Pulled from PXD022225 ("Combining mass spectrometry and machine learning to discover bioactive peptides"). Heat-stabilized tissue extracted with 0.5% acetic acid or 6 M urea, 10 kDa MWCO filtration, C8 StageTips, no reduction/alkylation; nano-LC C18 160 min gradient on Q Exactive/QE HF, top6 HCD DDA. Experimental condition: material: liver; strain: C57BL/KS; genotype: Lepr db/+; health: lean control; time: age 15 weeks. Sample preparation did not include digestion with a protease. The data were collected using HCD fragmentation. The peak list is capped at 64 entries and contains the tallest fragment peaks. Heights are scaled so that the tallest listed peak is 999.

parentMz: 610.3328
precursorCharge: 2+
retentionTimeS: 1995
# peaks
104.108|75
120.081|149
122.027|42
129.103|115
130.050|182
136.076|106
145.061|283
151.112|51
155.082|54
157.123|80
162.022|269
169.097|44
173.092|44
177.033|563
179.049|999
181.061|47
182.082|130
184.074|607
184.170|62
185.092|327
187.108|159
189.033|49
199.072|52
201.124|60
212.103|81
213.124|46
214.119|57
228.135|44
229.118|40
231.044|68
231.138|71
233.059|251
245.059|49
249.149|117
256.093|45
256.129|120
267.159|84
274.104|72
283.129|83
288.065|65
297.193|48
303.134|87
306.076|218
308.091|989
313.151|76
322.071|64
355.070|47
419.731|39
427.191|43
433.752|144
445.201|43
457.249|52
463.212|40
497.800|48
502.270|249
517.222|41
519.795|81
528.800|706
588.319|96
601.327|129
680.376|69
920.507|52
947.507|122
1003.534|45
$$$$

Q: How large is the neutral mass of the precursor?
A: Take the m/z, subtract 1.00728, multiply what remains by 2, and you get 1218.651 Da.

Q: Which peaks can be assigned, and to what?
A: 136.076: imm Y; 182.082: y1; 185.092: b2; 228.135: a3; 256.129: b3; 283.129: y2; 313.151: b4; 433.752: b9++; 519.795: b11++; 601.327: precursor-H2O++; 680.376: y6; 920.507: b10-NH3; 947.507: y9-NH3

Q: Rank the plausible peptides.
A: [Acetyl]-AAAGARGLRATY
Confidence in the match: 99%

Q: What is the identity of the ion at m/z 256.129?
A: m/z 256.129 represents b3, namely the first 3 residues (AAA), charge 1+.

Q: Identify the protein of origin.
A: Mitochondrial pyruvate carrier 2 (Mpc2, Q9D023), residues 2 to 13.

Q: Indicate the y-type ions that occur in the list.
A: y1, y2 and y6.

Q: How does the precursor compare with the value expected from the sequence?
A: The m/z calculates to 610.3307, so the error is +3.4 ppm.